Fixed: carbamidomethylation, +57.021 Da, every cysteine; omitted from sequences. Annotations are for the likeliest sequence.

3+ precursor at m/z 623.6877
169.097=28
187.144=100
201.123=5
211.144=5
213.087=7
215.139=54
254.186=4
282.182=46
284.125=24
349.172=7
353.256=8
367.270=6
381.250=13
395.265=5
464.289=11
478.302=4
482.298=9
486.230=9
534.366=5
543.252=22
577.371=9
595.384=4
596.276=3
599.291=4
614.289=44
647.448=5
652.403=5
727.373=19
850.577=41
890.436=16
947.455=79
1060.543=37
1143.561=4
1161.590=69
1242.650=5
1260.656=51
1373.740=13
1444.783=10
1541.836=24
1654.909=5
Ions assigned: {"169.097": "int. PA", "187.144": "a2", "201.123": "int. VT", "211.144": "int. LP", "215.139": "b2", "282.182": "int. LPA", "349.172": "y3", "381.250": "int. PAIV", "395.265": "int. ILPA", "478.302": "b5-H2O", "482.298": "int. PAIVT", "486.230": "y4", "543.252": "y5", "595.384": "int. PAIVTL", "596.276": "y6-H2O", "614.289": "y6", "727.373": "y7", "890.436": "y8", "947.455": "y9", "1060.543": "y10", "1161.590": "y11", "1242.650": "y12-H2O", "1260.656": "y12", "1373.740": "y13", "1444.783": "y14", "1541.836": "y15", "1654.909": "y16"}
Proposed peptide: TILPAIVTLGYIAGHSDK
ID confidence: firm
Modifications: none | Chemical formula: C86H141N21O25 | Calculated monoisotopic mass: 1868.0407 Da | Precursor mass error: +0.3 ppm | Matched intensity: 84% | Cleavages seen: 14 of 17 | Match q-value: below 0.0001 | Source protein: Sperm-associated antigen 6 (g.19714, A0A1B6F7E2) | Position in protein: 309-326 | Precursor neutral mass: 1868.041 Da | Order not fixed by the main ion series: T1-I2, S16-K18

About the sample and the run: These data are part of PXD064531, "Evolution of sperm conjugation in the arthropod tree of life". Recorded for this sample: organism: Cuerna striata; material: spermatostyles (pooled from several males); extract: SDS-PAGE gel slice, in-gel tryptic digest; fraction: gel slice 2. Proteins were cut into peptides with trypsin. Instrument used: Orbitrap Fusion Lumos.